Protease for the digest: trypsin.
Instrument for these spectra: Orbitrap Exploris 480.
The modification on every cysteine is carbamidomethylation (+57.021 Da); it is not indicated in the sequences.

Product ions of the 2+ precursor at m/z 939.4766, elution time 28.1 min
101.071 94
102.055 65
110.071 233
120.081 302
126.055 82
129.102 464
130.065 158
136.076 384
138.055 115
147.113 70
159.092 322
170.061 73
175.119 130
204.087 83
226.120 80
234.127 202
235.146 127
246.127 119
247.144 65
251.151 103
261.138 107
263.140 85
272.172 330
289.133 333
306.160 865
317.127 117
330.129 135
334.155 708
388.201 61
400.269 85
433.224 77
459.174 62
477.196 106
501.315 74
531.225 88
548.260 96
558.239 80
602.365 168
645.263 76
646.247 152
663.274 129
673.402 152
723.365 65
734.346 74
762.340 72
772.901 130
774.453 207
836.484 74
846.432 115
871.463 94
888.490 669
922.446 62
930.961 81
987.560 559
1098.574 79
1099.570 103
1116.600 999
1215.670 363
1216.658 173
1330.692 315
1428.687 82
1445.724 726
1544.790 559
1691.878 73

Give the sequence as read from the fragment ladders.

For precursor m/z 939.4766 and charge 2+: neutral mass 1876.939 Da.

Stepping through the y ions from the C-terminus, beginning from water plus a proton (19.018):
y1 175.119: +156.101 = R
y2 272.172: +97.053 = P
y3 400.269: +128.097 = K
y4 501.315: +101.046 = T
y5 602.365: +101.050 = T
y6 673.402: +71.037 = A
y7 774.453: +101.051 = T
y8 888.490: +114.037 = N
y9 987.560: +99.070 = V
y10 1116.600: +129.040 = E
y11 1215.670: +99.070 = V
y12 1330.692: +115.022 = D
y13 1445.724: +115.032 = D
y14 1544.790: +99.066 = V
y15 1691.878: +147.088 = F
Going from the last y ion to the whole peptide (MH+): 186.07 = W

Take a proton (1.007) as the start and read the b series from the N-terminus:
b2 334.155: +333.148 = perhaps F + W (order unknown)
b3 433.224: +99.069 = V
b5 663.274: +230.050 = tentatively D + D
b6 762.340: +99.066 = V

Assigned peptide WFVDDVEVNTATTKPR, theoretical mass 1876.932 Da.

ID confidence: very strong, 99%
Interpreted peaks:
  102.055 imm E
  120.081 imm F
  159.092 imm W
  175.119 y1
  247.144 internal FV
  272.172 y2
  306.160 a2
  330.129 internal VDD
  334.155 b2
  400.269 y3
  433.224 b3
  459.174 internal DDVE
  477.196 internal FVDD
  501.315 y4
  602.365 y5
  645.263 b5-H2O
  663.274 b5
  673.402 y6
  723.365 y13++
  734.346 a6
  762.340 b6
  772.901 y14++
  774.453 y7
  846.432 y15++
  871.463 y8-NH3
  888.490 y8
  930.961 prec-NH3++
  987.560 y9
  1099.570 y10-NH3
  1116.600 y10
  1215.670 y11
  1330.692 y12
  1428.687 y13-NH3
  1445.724 y13
  1544.790 y14
  1691.878 y15